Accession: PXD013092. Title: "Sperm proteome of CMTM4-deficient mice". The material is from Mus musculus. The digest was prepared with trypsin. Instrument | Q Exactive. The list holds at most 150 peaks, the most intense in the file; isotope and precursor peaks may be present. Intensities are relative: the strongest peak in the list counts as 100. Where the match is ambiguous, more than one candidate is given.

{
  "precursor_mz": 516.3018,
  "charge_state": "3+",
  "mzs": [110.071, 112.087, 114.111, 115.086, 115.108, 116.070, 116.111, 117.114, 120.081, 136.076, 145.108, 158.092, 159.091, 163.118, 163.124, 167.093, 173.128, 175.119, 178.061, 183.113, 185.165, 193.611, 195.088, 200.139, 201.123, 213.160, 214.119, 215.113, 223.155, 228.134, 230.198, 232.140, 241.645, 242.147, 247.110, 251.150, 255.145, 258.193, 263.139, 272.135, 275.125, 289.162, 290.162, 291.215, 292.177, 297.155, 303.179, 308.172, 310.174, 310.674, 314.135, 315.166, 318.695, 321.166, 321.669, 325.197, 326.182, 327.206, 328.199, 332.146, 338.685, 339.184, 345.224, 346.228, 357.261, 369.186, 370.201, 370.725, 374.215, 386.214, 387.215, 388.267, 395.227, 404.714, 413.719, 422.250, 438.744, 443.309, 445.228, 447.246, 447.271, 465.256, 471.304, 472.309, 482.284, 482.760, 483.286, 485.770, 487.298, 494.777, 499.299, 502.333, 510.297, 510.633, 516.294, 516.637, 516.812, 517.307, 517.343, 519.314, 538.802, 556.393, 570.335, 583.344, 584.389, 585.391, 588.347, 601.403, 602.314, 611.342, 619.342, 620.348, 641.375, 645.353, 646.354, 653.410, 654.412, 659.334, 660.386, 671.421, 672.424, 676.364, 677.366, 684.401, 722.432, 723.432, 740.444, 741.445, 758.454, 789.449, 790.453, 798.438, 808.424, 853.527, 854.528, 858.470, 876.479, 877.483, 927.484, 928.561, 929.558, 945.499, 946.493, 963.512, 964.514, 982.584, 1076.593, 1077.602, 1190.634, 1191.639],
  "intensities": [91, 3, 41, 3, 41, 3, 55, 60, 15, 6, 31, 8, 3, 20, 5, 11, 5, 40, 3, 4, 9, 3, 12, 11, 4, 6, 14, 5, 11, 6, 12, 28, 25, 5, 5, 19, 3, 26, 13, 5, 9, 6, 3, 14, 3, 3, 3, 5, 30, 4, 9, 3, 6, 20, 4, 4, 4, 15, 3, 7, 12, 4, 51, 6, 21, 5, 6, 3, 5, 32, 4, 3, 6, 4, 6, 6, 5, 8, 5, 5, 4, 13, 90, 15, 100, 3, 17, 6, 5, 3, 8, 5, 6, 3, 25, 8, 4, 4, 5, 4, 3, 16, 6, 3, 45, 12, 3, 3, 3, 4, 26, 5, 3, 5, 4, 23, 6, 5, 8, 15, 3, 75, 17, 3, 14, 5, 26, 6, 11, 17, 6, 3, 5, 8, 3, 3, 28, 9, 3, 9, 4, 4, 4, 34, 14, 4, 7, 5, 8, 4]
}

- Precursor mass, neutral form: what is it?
  It comes to 1545.884 Da, via (m/z − 1.00728) × 3.

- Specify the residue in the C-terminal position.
  Arginine (R).

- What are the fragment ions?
  175.12,y1
232.14,y2
345.22,y3
482.28,y4
241.65,y4++
619.34,y5
310.17,y5++
676.36,y6
338.69,y6++
789.45,y7
395.23,y7++
876.48,y8
438.74,y8++
963.51,y9
1076.59,y10
538.80,y10++
1190.63,y11
645.35,y12++
258.19,b1
357.26,b2
471.30,b3
584.39,b4
671.42,b5
758.45,b6
928.56,b8
158.09,y1-NH3
215.11,y2-NH3
328.20,y3-NH3
465.26,y4-NH3
602.31,y5-NH3
659.33,y6-NH3
858.47,y8-H2O
945.50,y9-H2O
653.41,b5-H2O
740.44,b6-H2O
853.53,b7-H2O
230.20,a1
443.31,a3
556.39,a4
510.30,parent-H2O+++
167.09,int(GH-CO)
173.13,int(LS-CO)
183.11,int(LS-H2O)
195.09,int(GH)
200.14,int(NL-CO)
201.12,int(LS)
214.12,int(VN)
223.16,int(HL-CO)
228.13,int(NL)
251.15,int(HL)
275.13,int(HH)
297.16,int(NLS-H2O)
308.17,int(LGH)
315.17,int(NLS)
332.15,int(GHH)
445.23,int(LGHH)
110.07,immonium H
112.09,immonium R-NH3
145.11,whole tag
114.11,reporter
115.11,reporter
116.11,reporter
117.11,reporter
242.15,y4++ 13C
310.67,y5++ 13C
339.18,y6++ 13C
346.23,y3 13C
472.31,b3 13C
483.29,y4 13C
510.63,parent-H2O+++ 13C
585.39,b4 13C
620.35,y5 13C
654.41,b5-H2O 13C
672.42,b5 13C
677.37,y6 13C
741.45,b6-H2O 13C
790.45,y7 13C
854.53,b7-H2O 13C
877.48,y8 13C
929.56,b8 13C
964.51,y9 13C
1077.60,y10 13C
1191.64,y11 13C

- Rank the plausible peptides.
  [+144.1021]-IVNLSSLGHHLGR
Confidence: firm, 99%
Next best: -

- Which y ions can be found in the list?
  y1, y2, y3, y4, y5, y6, y7, y8, y9, y10, y11 and y12.

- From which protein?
  Retinol dehydrogenase 11 (Rdh11, Q9QYF1), residues 169 to 181 (other genes whose proteins hold it: 1).

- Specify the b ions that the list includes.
  b1, b2, b3, b4, b5, b6 and b8.